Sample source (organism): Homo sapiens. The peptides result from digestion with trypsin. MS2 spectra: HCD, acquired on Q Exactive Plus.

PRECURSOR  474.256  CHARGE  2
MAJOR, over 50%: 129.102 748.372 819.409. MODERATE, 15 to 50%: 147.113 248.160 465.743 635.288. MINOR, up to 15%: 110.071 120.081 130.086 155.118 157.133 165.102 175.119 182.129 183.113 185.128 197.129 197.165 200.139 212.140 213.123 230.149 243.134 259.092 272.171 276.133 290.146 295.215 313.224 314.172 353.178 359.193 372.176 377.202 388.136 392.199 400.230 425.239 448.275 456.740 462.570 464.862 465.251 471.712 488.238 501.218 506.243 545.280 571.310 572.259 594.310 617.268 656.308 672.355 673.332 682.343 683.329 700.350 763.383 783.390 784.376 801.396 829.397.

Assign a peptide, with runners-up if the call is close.
#1 KALEEETK	confident, 99%

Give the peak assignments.
129.102  y1-H2O+
130.086  y1-NH3+
147.113  y1+
157.133  internal AL-CO
182.129  b2-H2O+
183.113  b2-NH3+
185.128  internal AL
200.139  b2+
213.123  b4-NH3++
230.149  y2-H2O+
243.134  internal LE
248.160  y2+
259.092  internal EE
295.215  b3-H2O+
313.224  b3+
314.172  internal ALE
359.193  y3-H2O+
372.176  internal LEE
377.202  y3+
388.136  internal EEE
392.199  b7-H2O++
425.239  b4-NH3+
465.251  parent-H2O++
465.743  parent-NH3++
488.238  y4-H2O+
501.218  internal LEEE
506.243  y4+
571.310  b5+
635.288  y5+
672.355  a6+
682.343  b6-H2O+
683.329  b6-NH3+
700.350  b6+
748.372  y6+
783.390  b7-H2O+
784.376  b7-NH3+
801.396  b7+
819.409  y7+

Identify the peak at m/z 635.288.
m/z 635.288, ion y5+, the last 5 residues (EEETK), charge 1+.

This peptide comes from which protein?
Myosin-10 (MYH10, P35580), residues 1181 to 1188.

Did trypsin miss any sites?
1, C-terminal to K1.

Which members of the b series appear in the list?
b2, b3, b5, b6 and b7.